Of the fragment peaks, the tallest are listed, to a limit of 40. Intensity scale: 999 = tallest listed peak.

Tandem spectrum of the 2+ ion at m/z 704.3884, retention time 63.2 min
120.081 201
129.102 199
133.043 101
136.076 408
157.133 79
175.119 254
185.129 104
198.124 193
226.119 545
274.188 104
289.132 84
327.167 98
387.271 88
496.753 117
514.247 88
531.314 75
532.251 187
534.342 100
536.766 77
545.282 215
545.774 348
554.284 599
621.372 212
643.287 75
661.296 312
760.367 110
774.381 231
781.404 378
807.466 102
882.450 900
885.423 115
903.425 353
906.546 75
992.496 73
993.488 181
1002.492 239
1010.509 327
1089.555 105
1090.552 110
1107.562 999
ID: IASTEVYLN[Deamidated]GVLK
Certainty: 65%
Alternatives: none
Observed mass: 1406.762 Da
Peak assignments: 129.102 (y1-H2O), 136.076 (imm. Y), 157.133 (a2), 185.129 (b2), 531.314 (y5), 807.466 (y7), 992.496 (b9)

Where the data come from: Species of origin: Dicentrarchus labrax. The study characterises the serum proteome of European sea bass by shotgun proteomics and compares serum from fish vaccinated against red-spotted grouper nervous necrosis nodavirus (RGNNV) with serum from unvaccinated fish. The sample: material: blood serum. Digestion of the proteins employed trypsin. Recorded on Orbitrap Exploris 480.